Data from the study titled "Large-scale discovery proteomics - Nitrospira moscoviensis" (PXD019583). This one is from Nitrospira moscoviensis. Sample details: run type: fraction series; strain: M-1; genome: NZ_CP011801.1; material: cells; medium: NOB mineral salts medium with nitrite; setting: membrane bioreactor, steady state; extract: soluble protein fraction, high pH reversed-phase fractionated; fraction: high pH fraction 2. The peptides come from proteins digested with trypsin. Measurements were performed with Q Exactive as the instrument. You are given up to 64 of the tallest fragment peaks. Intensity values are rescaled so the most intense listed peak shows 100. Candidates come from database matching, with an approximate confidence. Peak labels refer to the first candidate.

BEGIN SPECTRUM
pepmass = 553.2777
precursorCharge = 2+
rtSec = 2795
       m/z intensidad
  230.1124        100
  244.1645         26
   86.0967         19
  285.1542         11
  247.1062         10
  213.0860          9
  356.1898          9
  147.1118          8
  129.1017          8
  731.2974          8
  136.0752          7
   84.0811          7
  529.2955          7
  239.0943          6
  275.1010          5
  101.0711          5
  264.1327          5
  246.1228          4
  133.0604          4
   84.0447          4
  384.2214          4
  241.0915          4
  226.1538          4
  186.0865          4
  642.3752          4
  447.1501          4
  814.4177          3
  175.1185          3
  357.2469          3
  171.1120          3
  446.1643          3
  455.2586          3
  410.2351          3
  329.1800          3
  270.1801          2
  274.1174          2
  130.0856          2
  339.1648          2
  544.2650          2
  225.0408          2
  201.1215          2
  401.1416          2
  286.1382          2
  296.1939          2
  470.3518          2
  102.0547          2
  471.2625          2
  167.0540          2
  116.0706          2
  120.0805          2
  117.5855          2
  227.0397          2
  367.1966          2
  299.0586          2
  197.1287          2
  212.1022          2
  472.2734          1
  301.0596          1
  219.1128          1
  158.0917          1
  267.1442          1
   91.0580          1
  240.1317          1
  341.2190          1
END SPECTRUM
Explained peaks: y1 +K at 147.1118 | y2 +P at 244.1645 | y3 +L at 357.2469 | y4 +D at 472.2734 | y5 +G at 529.2955 | y6 +I at 642.3752 | y8 +GD at 814.4177 | y1-H2O at 129.1017 | y1-NH3 at 130.0856 | y2-H2O at 226.1538 | b2-H2O at 274.1174 | b2-NH3 at 275.1010 | b4-H2O at 446.1643 | b4-NH3 at 447.1501 | b7-H2O at 731.2974 | a1 at 101.0711 | a2 at 264.1327 | prec-H2O++ at 544.2650 | GDI internal at 286.1382 | Imm-Q-NH3 at 84.0447 | Imm-K-NH3 at 84.0811 | Imm-L/I at 86.0967 | Imm-Y at 136.0752
Plausible peptides:
1) QYGDIGDLPK, 0.99
Formula: C49H76N12O17 | Intensity explained: 38% | Backbone bonds with an ion: 7 of 9 | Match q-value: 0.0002 | From protein: BioF2-like acetyltransferase domain-containing protein (NITMOv2_3382, A0A0K2GFZ2) | Residues: 34-43 | Species: Nitrospira moscoviensis | Order taken from the database: Q1-Y2, G3-D4